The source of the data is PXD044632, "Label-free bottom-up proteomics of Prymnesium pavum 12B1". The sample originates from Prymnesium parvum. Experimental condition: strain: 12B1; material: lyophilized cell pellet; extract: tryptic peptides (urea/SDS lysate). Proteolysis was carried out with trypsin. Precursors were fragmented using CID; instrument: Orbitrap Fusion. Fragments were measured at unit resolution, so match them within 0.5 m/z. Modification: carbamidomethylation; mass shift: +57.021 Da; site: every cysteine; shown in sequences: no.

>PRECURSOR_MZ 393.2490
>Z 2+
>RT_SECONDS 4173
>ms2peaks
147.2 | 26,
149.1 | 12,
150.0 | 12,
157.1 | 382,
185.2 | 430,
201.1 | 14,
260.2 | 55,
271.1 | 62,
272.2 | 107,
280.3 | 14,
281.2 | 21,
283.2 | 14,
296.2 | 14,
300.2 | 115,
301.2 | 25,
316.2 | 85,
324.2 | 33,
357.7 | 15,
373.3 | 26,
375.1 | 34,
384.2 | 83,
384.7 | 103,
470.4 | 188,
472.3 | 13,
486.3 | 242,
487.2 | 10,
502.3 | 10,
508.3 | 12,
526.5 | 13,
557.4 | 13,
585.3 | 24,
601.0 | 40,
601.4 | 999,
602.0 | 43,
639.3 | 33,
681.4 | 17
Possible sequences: {"AIMPILK": "firm, 99%"}
Modifications: none | Elemental formula: C37H68N8O8S | Precursor mass error: -5.9 ppm | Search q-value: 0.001 | Protein: RNA helicase (AB1Y20_001007, A0AB34K721) | Location: 49-55 | Species: Prymnesium parvum | Neutral mass: 784.483 Da | Order not shown by the fragments: A1-I2
Fragment assignments: 147.2 y1, 157.1 a2, 185.2 b2, 260.2 y2, 316.2 b3, 373.3 y3, 384.2 p-H2O++, 470.4 y4, 601.4 y5, 639.3 b6